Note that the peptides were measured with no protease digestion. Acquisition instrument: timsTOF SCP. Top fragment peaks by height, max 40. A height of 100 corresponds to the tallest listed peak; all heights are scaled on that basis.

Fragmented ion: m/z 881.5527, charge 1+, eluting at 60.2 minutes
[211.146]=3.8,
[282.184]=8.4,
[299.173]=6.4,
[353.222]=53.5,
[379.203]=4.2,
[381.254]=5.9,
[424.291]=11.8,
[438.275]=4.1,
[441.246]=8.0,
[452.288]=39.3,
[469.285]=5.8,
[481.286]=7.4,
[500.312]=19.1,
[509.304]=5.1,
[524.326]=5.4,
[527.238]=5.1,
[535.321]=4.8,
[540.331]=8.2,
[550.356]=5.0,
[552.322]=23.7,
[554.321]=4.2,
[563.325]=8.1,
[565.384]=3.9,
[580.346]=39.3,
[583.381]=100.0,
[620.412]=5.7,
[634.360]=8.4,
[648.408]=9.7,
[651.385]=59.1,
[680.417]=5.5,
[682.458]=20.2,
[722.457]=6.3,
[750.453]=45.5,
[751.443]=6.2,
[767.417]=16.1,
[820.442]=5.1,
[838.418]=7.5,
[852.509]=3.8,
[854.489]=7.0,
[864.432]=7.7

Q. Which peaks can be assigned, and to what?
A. 583.381 = y_6, 682.458 = y_7, 299.173 = b_3, 509.304 = b_5, 580.346 = b_6, 651.385 = b_7, 750.453 = b_8, 379.203 = b_4-NH3, 563.325 = b_6-NH3, 634.360 = b_7-NH3, 722.457 = a_8, 211.146 = int. PL, 282.184 = int. PLA, 353.222 = int. PLAA, 381.254 = int. VPLA, 438.275 = int. QVPL, 452.288 = int. PLAAV

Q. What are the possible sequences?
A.
* AQVPLAAVI 99%

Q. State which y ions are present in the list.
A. y6 and y7.

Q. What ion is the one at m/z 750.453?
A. m/z 750.453 is identified as b_8, representing the first 8 residues (AQVPLAAV), charge 1+.

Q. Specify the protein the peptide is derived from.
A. Protein transport protein Sec24C (SEC24C, P53992), residues 391 to 399.

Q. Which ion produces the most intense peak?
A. Assignment for m/z 583.381: y_6, i.e. the last 6 residues (PLAAVI), charge 1+.